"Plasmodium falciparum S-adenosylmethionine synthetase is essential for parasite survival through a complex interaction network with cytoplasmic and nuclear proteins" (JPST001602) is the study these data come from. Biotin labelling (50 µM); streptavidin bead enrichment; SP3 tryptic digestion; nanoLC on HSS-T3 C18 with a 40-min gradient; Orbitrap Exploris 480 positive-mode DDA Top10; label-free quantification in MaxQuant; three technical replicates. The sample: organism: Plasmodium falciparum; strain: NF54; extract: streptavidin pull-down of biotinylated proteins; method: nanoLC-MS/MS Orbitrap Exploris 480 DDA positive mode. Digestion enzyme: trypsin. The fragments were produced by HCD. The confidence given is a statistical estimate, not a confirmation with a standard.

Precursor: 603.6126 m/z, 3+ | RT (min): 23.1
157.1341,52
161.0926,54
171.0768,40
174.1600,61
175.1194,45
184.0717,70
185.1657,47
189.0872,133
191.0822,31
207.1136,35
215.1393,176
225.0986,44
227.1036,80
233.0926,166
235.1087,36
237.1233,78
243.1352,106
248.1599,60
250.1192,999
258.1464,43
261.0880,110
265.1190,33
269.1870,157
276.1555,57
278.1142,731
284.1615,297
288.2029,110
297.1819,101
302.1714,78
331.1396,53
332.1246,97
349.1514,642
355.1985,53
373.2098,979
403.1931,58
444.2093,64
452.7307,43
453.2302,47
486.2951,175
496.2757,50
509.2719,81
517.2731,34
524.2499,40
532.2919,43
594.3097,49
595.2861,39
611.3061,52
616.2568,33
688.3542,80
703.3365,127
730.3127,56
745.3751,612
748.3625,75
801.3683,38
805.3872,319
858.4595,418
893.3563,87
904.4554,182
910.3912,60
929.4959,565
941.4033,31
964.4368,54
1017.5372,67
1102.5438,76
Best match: NYDSHIYNVGENDIR (0.90)
PTMs: none; Theoretical neutral mass: 1807.8125 Da; Precursor mass error: +1.9 ppm; Backbone bonds with an ion: 6 of 14; Observed mass: 1807.816 Da
Ion assignments: {"175.1194": "y1", "288.2029": "y2", "517.2731": "y4", "703.3365": "y6", "278.1142": "b2", "730.3127": "b6", "261.0880": "b2-17", "250.1192": "a2"}
Likely co-fragmented peptide: STLVGHDTFTK/2 at m/z 603.31, with b2 189.0872, y2 248.1599, b3 302.1714, y4 496.2757, y5 611.3061, y6 748.3625, y7 805.3872, y8 904.4554, y9 1017.5372